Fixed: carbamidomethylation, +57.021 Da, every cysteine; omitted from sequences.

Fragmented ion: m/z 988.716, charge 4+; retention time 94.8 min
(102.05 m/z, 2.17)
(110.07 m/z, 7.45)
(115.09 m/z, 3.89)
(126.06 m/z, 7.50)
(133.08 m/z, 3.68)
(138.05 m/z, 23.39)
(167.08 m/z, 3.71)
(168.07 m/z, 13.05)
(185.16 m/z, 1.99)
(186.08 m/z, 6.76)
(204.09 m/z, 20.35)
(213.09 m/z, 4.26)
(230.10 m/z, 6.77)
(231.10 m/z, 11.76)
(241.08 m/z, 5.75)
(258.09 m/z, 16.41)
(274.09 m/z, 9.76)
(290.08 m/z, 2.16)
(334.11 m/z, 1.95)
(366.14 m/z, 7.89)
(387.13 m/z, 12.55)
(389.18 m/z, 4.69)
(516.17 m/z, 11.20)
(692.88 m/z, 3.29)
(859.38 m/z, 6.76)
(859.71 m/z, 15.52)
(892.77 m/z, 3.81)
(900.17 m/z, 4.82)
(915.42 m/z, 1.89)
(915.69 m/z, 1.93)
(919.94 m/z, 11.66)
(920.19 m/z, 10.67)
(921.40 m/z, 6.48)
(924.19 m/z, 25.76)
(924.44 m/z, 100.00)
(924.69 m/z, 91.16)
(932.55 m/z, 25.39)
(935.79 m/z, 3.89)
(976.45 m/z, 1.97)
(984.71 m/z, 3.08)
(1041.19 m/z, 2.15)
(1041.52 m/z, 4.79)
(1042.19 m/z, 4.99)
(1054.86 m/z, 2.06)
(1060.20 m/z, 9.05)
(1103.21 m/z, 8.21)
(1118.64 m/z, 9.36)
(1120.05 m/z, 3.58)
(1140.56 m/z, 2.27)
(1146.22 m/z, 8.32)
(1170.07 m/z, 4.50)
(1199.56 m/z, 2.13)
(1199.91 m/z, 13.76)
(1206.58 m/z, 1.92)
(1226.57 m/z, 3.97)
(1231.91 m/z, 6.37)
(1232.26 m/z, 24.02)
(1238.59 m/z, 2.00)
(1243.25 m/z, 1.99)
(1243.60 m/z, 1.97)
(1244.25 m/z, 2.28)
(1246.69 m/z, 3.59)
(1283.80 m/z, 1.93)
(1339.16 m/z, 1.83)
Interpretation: EEPCEEGGFLQSLHTHQDTQGTSHQWPVTILSFR (prob. 90%)
Mods: only the fixed ones | Cleavages seen: 12 of 33 | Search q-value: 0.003 | Protein match: Myelin regulatory factor (MYRF, A0A9L0SCZ6) | Protein's organism: Equus caballus | Stretches of unproven order: G8-Q11, S12-L13, T15-H24, P27-R34
Peak annotations: 932.55 = y8+ | 1118.64 = y9+ +W | 1246.69 = y10+ +Q | 1170.07 = y20++ | 1238.59 = y21++ +H | 892.77 = y23+++ +SL | 1041.19 = y27+++ | 1060.20 = y28+++ +G | 1103.21 = y29+++ +E | 1146.22 = y30+++ +E | 1199.56 = y31+++ +C | 1231.91 = y32+++ +P | 924.19 = y32++++ | 516.17 = b4+ | 241.08 = b2-H2O+ | 102.05 = a1+ | 231.10 = a2+ | 110.07 = H immonium | 924.44 = y32++++ iso1 | 924.69 = y32++++ iso2 | 1041.52 = y27+++ iso1 | 1232.26 = y32+++ iso1

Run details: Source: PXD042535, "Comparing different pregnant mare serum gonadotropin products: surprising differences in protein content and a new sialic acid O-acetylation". Sample organism: Equus caballus. Sample conditions: material: pregnant mare serum gonadotropin product; product: company D. The peptides result from digestion with trypsin. MS instrument: Q Exactive.